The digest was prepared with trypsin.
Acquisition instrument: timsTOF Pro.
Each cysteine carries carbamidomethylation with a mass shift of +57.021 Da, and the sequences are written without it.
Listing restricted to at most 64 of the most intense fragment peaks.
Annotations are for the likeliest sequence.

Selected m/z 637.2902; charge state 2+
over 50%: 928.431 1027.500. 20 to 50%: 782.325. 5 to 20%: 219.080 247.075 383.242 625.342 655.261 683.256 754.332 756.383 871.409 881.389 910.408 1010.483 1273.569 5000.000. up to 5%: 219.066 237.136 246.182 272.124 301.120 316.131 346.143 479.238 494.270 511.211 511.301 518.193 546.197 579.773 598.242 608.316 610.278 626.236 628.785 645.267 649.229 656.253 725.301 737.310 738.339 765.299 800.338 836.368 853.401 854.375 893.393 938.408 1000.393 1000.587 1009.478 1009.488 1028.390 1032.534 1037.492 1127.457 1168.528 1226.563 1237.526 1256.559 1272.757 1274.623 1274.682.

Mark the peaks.
246.182 -> y2+, 383.242 -> y3+, 511.301 -> y4+, 625.342 -> y5+, 756.383 -> y6+, 871.409 -> y7+, 928.431 -> y8+, 1027.500 -> y9+, 579.773 -> y10++, 247.075 -> b2+, 346.143 -> b3+, 518.193 -> b5+, 649.229 -> b6+, 1028.390 -> b9+, 1127.457 -> b10+, 494.270 -> y4-NH3+, 608.316 -> y5-NH3+, 853.401 -> y7-H2O+, 854.375 -> y7-NH3+, 1009.488 -> y9-H2O+, 1010.483 -> y9-NH3+, 219.080 -> a2+, 1000.393 -> a9+, 1273.569 -> precursor+, 237.136 -> int HV, 272.124 -> int VGD, 479.238 -> int NQHV, 511.211 -> int MNQH

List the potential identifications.
DMVGDMNQHVK 0.99

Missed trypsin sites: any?
No.